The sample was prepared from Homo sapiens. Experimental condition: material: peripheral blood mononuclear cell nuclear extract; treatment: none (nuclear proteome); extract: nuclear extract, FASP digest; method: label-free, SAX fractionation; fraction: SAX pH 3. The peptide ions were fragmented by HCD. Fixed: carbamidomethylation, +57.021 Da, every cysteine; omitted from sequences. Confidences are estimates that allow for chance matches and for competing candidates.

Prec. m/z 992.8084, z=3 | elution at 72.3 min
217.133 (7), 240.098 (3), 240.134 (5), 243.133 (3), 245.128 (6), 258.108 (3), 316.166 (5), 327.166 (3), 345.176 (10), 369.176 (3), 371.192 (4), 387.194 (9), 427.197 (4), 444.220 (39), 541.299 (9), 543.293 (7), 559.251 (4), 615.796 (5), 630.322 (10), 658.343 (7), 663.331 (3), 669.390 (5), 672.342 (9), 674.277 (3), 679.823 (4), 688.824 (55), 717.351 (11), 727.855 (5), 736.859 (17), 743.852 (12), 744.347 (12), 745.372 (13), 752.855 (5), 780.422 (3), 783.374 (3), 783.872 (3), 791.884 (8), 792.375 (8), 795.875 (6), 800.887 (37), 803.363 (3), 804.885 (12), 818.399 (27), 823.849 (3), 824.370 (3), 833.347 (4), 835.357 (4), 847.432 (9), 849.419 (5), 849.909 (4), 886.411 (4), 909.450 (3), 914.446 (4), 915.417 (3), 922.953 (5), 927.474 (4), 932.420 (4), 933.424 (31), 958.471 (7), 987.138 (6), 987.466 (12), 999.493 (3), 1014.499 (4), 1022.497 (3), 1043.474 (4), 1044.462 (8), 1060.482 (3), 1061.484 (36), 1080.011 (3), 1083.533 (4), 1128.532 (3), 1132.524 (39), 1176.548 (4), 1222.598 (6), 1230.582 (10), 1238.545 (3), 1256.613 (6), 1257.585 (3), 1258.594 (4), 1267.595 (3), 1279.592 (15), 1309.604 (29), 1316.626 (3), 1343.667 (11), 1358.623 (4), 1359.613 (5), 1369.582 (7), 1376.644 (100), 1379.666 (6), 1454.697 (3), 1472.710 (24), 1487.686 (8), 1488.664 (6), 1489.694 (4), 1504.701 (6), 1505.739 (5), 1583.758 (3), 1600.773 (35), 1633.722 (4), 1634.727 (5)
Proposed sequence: KSEPVKEESSELEQPFAQDTSSVGPDR (prob. 99%)
Monoisotopic mass: 2975.3996 Da | Matched intensity: 79% | Measured neutral mass: 2975.403 Da | Order not shown by the fragments: K1-E3, P4-V5, S10-E11, P25-R27
Marked peaks: internal PF-CO (217.133), internal EQ-H2O (240.098), internal EL (243.133), internal PF (245.128), internal EQ (258.108), internal PFA (316.166), b3-H2O (327.166), b3 (345.176), internal VGPD (369.176), internal LEQ (371.192), y3 (387.194), y4-NH3 (427.197), y4 (444.220), b5 (541.299), y5 (543.293), internal PFAQD (559.251), b11 2+ (615.796), y6 (630.322), b12-H2O 2+ (663.331), b6 (669.390), b12 2+ (672.342), y13-H2O 2+ (679.823), y13 2+ (688.824), y7 (717.351), b13-H2O 2+ (727.855), b13 2+ (736.859), y14-H2O 2+ (743.852), y14-NH3 2+ (744.347), y14 2+ (752.855), b7-H2O (780.422), b14-H2O 2+ (791.884), b14-NH3 2+ (792.375), b14 2+ (800.887), y8 (818.399), b15 2+ (849.419), y9-H2O (915.417), b16 2+ (922.953), b8 (927.474), y9 (933.424), b17 2+ (958.471), precursor-NH3 3+ (987.138), precursor-NH3 3+ iso1 (987.466), b9 (1014.499), b18 2+ (1022.497), y10-H2O (1043.474), y10-NH3 (1044.462), y10 (1061.484), b19 2+ (1080.011), b10-H2O (1083.533), y11 (1132.524), b11 (1230.582), b23-NH3 2+ (1258.594), y12 (1279.592), y24 2+ (1316.626), b12 (1343.667), y13-H2O (1358.623), y13-NH3 (1359.613), y13 (1376.644), b13-H2O (1454.697), b13 (1472.710), y14-NH3 (1487.686), y14 (1504.701), b14-NH3 (1583.758), b14 (1600.773)